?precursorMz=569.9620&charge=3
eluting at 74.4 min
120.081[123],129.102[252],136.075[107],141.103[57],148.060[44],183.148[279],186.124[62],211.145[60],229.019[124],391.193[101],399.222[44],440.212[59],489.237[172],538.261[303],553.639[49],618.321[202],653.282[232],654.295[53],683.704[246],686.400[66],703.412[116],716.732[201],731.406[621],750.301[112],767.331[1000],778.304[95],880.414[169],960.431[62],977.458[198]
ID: [+57.0215]-KFVEGLPINDFSRE (confidence 70%); alternatively KFVE[+57.0215]GLPINDFSRE (confidence 10%); alternatively K[+57.0215]FVEGLPINDFSRE (confidence 5%); alternatively none of these (confidence 15%)
The peaks do not settle the modification site.
From protein: Malate dehydrogenase, cytoplasmic (MDH1, P40925) | Residues: 298-311
Annotated peaks (top candidate): y1 148.060, y3 391.193, y4 538.261, y5 653.282, y6 767.331, y7 880.414, y8 977.458, y8^2 489.237, b1 186.124, b5 618.321, b6 731.406, y6-17 750.301, y8-17 960.431, a6 703.412, internal LP-28 183.148, internal LP 211.145, internal VEGL 399.222, internal PIND 440.212, Imm-F 120.081

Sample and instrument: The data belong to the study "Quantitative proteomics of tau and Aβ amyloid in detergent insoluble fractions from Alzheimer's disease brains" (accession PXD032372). The sample originates from Homo sapiens. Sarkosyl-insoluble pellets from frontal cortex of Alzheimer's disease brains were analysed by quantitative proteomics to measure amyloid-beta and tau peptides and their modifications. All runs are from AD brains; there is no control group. Sample conditions: material: frontal cortex; clinical group: Alzheimer's disease. Proteins were cut into peptides with Lys-N. Spectra from Orbitrap Eclipse, fragmentation method HCD.